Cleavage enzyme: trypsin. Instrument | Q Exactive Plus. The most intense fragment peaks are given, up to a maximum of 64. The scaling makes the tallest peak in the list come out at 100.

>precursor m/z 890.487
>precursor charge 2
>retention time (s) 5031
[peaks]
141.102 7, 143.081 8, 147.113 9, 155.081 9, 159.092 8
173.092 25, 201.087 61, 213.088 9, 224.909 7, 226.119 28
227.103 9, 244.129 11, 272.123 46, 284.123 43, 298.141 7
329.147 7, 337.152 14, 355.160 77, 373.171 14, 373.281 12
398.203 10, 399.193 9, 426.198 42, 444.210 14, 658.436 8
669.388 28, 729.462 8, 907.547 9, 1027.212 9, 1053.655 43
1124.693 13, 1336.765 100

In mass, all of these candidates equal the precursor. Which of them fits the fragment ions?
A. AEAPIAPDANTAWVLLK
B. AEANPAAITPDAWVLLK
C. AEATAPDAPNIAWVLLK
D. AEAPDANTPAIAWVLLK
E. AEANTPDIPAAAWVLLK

Option C, AEATAPDAPNIAWVLLK.

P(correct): 99%
Fragment matches:
147.11,y1
373.28,y3
658.44,y5
729.46,y6
1053.66,y9
1124.69,y10
1336.77,y12
201.09,b2
272.12,b3
373.17,b4
444.21,b5
355.16,b4-H2O
426.20,b5-H2O
173.09,a2
244.13,a3
213.09,PD internal
284.12,APD internal
159.09,imm(W)